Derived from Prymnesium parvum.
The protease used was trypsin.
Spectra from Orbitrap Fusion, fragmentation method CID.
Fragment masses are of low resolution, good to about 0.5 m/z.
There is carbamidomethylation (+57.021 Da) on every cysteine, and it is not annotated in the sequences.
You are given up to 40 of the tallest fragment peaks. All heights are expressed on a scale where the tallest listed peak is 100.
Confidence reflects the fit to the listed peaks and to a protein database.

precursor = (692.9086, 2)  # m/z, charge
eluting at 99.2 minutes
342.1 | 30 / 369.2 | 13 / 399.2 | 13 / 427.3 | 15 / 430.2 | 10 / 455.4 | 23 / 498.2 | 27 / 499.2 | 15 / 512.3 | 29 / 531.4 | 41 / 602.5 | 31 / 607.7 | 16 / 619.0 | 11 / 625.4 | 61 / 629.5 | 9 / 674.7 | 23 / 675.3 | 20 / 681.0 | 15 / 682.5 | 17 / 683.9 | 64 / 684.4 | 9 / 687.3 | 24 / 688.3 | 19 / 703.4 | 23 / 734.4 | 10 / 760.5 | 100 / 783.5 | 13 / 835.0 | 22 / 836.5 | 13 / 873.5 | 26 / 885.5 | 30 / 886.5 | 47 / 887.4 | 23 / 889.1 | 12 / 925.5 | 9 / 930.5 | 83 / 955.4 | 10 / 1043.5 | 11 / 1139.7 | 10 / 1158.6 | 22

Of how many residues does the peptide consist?
Its length is 14 residues.

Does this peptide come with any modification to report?
No, there is none to report.

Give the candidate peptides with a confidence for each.
1) LLDIGIGTATALAR 99%

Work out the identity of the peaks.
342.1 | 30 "b3" / 369.2 | 13 "?" / 399.2 | 13 "?" / 427.3 | 15 "a4" / 430.2 | 10 "y4" / 455.4 | 23 "b4" / 498.2 | 27 "?" / 499.2 | 15 "?" / 512.3 | 29 "b5" / 531.4 | 41 "y5" / 602.5 | 31 "y6" / 607.7 | 16 "?" / 619.0 | 11 "?" / 625.4 | 61 "b6" / 629.5 | 9 "?" / 674.7 | 23 "?" / 675.3 | 20 "?" / 681.0 | 15 "?" / 682.5 | 17 "b7" / 683.9 | 64 "precursor-H2O++" / 684.4 | 9 "?" / 687.3 | 24 "?" / 688.3 | 19 "?" / 703.4 | 23 "y7" / 734.4 | 10 "?" / 760.5 | 100 "y8" / 783.5 | 13 "b8" / 835.0 | 22 "?" / 836.5 | 13 "b9-H2O" / 873.5 | 26 "y9" / 885.5 | 30 "?" / 886.5 | 47 "?" / 887.4 | 23 "?" / 889.1 | 12 "?" / 925.5 | 9 "?" / 930.5 | 83 "y10" / 955.4 | 10 "b10" / 1043.5 | 11 "y11" / 1139.7 | 10 "b12" / 1158.6 | 22 "y12"

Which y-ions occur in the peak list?
y4, y5, y6, y7, y8, y9, y10, y11 and y12.

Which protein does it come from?
Methyltransferase domain-containing protein (AB1Y20_021039, A0AB34JIH5), residues 53 to 66.

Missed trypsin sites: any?
The peptide contains none.

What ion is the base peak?
m/z 760.5 corresponds to y8, i.e. the last 8 residues (GTATALAR), charge 1+.